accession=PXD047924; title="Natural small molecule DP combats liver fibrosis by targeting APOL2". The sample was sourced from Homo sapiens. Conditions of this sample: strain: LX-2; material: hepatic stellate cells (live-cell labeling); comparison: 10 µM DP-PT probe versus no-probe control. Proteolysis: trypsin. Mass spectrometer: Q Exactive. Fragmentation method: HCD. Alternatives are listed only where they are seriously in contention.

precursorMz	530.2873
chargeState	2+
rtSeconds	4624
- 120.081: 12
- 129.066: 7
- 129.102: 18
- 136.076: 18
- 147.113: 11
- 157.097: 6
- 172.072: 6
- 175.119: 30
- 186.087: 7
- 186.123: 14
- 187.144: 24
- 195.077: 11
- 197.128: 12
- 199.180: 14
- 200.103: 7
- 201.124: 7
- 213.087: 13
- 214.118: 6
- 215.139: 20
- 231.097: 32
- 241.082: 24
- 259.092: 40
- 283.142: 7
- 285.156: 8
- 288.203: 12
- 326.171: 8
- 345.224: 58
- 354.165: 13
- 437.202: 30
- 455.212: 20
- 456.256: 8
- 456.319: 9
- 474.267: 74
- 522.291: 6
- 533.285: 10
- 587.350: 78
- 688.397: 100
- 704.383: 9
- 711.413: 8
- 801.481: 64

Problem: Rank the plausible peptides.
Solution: EELTLEGIR (99%)

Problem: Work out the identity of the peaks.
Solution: y6 at 688.397, y5 at 587.350, y4 at 474.267, y7 at 801.481, y3 at 345.224, b2 at 259.092, a2 at 231.097, y1 at 175.119, b2-H2O at 241.082, internal-LT-CO at 187.144, b4-H2O at 455.212, internal-LT at 215.139, b3-H2O at 354.165, y2 at 288.203, internal-LT-H2O at 197.128, y4-H2O at 456.256

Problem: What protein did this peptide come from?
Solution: Eukaryotic initiation factor 4A-I (EIF4A1, P60842), residues 239 to 247.

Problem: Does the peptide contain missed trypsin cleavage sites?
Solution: No.